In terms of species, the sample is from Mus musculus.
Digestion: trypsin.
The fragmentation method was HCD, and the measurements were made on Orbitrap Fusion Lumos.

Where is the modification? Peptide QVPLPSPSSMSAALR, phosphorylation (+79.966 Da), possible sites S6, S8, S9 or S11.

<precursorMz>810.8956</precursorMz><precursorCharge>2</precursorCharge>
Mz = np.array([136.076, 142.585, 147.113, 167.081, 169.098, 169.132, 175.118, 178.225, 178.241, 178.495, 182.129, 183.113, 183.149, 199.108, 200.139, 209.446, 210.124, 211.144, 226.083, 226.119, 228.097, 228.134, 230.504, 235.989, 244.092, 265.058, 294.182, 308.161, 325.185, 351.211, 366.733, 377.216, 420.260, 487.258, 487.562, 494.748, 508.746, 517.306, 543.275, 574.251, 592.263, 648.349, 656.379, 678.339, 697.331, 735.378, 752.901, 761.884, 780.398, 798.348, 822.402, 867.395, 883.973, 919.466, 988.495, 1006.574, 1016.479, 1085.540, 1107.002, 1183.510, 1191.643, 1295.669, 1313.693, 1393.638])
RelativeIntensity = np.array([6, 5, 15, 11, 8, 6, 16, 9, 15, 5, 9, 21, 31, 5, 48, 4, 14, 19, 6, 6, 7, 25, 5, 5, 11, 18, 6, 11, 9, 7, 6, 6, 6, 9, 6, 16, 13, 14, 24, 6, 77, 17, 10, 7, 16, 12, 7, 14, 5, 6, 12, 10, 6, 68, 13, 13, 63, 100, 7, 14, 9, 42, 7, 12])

Site: S6. Peptide: QVPLPS[Phospho]PSSMSAALR. It is S6, and not S8, that fits y8 at 822.402 and y9 at 919.466. Fits S6, not S9: y7 at 735.378, y8 at 822.402 and y9 at 919.466. Modification at S6 explains y7 at 735.378, y8 at 822.402 and y9 at 919.466; modification at S11 does not.

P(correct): 99%
Marked peaks:
175.118  y1
183.149  int(PL-CO)
200.139  a2
210.124  b2-H2O
211.144  int(PL)
228.134  b2
265.058  int(PS[Phospho])
308.161  b3-NH3
325.185  b3
420.260  b4-H2O
494.748  y10-H3PO4 2+
517.306  y5
543.275  y11-H3PO4 2+
592.263  y11 2+
648.349  y6
697.331  y13 2+
735.378  y7
822.402  y8
919.466  y9
988.495  y10-H3PO4
1085.540  y11-H3PO4
1183.510  y11
1295.669  y13-H3PO4
1393.638  y13